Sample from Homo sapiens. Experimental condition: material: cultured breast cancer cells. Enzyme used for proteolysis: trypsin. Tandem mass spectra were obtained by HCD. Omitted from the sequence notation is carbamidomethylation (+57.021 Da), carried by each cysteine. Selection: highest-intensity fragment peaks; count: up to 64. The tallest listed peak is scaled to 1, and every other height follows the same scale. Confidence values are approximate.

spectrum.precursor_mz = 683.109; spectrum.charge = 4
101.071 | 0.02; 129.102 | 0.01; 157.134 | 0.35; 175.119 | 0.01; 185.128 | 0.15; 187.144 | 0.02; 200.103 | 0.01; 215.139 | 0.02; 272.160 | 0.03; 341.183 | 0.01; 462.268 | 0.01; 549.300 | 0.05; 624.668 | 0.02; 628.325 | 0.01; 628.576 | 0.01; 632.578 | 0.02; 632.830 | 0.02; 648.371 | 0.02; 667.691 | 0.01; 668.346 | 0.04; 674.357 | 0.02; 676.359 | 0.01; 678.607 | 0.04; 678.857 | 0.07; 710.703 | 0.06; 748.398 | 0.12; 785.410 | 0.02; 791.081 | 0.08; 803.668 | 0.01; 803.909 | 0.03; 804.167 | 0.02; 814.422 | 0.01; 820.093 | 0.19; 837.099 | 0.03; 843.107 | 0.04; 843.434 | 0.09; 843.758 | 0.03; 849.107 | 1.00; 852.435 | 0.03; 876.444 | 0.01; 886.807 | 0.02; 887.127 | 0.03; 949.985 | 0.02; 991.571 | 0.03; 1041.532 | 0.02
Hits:
1. ALSSQLEEARAAQRELEAQVSSLSR (very high)
Modified residues: none | Calculated monoisotopic mass: 2728.4104 Da | Intensity explained: 82% | Source protein: Serine/threonine-protein kinase MRCK gamma (CDC42BPG, Q6DT37) | Position in protein: 542-566 | Species: Homo sapiens | Residues the ladder does not order: A9-E17, A18-Q19, S22-S24
Interpreted peaks: {"y1 +R": 175.119, "y4 +SLS": 462.268, "y5 +S": 549.300, "y6 +V": 648.371, "y17+++": 624.668, "y18+++ +E": 667.691, "y19+++ +E": 710.703, "y20+++ +L": 748.398, "y21+++ +Q": 791.081, "y22+++ +S": 820.093, "y23+++ +S": 849.107, "y24+++ +L": 886.807, "b2 +AL": 185.128, "b3 +S": 272.160, "b17+++": 628.325, "b19++ +AQ": 1041.532, "b24+++": 852.435, "y15-NH3++": 814.422, "b4-H2O": 341.183, "a2": 157.134, "p-H2O++++": 678.607, "p-NH3++++": 678.857, "int AQ": 200.103, "Imm-Q": 101.071}